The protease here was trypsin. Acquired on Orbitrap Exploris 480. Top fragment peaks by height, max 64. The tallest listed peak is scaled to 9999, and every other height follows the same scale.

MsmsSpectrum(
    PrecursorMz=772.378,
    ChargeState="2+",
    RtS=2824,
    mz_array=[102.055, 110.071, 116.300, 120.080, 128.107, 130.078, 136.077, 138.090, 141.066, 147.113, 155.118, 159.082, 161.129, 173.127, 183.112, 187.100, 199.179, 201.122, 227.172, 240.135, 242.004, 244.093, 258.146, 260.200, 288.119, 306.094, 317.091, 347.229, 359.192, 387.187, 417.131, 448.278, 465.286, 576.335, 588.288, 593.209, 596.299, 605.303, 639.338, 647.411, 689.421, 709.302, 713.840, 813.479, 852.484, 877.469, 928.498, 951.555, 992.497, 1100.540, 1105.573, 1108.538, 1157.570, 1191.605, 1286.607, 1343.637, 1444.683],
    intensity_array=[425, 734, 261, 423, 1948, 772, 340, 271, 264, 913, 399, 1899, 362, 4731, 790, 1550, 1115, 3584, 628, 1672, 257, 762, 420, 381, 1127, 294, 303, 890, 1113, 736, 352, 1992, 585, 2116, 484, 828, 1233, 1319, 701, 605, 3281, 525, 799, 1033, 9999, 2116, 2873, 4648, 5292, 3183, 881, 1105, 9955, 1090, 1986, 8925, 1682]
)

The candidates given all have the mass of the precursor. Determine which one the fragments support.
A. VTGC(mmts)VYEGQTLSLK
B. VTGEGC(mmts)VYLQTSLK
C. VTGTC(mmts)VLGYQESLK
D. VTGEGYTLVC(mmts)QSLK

VTGEGC(mmts)VYLQTSLK, listed as B.

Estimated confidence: near certain
Ion assignments: 102.055 -> immonium E | 136.077 -> immonium Y | 147.113 -> y1+ | 173.127 -> a2+ | 183.112 -> b2-H2O+ | 201.122 -> b2+ | 240.135 -> b3-H2O+ | 244.093 -> GEG internal | 258.146 -> b3+ | 260.200 -> y2+ | 288.119 -> TGE internal | 306.094 -> GC(mmts)V internal | 347.229 -> y3+ | 359.192 -> a4+ | 387.187 -> b4+ | 448.278 -> y4+ | 576.335 -> y5+ | 593.209 -> b6+ | 689.421 -> y6+ | 713.840 -> y13-H2O++ | 852.484 -> y7+ | 951.555 -> y8+ | 1100.540 -> y9+ | 1157.570 -> y10+ | 1286.607 -> y11+ | 1343.637 -> y12+ | 1444.683 -> y13+